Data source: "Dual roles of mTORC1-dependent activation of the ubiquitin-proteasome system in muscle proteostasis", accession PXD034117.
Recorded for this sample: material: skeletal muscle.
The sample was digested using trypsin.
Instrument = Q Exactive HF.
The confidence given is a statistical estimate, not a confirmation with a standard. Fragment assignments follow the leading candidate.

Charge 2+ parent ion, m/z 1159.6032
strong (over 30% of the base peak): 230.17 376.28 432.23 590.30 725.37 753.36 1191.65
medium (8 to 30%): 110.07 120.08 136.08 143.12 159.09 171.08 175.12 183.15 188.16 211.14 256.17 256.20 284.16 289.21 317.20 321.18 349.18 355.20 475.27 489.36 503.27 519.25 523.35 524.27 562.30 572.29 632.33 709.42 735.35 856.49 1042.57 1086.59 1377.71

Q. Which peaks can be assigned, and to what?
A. [(376.28, "y1 +K[TMT6plex]"), (523.35, "y2 +F"), (709.42, "y3 +W"), (856.49, "y4 +F"), (1042.57, "y5 +W"), (317.20, "b1 +[TMT6plex]-S"), (432.23, "b2 +D"), (503.27, "b3 +A"), (590.30, "b4 +S"), (753.36, "b5 +Y"), (572.29, "b4-H2O"), (735.35, "b5-H2O"), (289.21, "a1"), (475.27, "a3"), (562.30, "a4"), (725.37, "a5"), (183.15, "internal PI-CO"), (211.14, "internal PI"), (524.27, "internal PPITD"), (120.08, "F immonium"), (136.08, "Y immonium"), (159.09, "W immonium"), (230.17, "cleaved tag")]

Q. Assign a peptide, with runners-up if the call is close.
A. [TMT6plex]-SDASYPPITDWFWFK[TMT6plex] (confidence 0.99)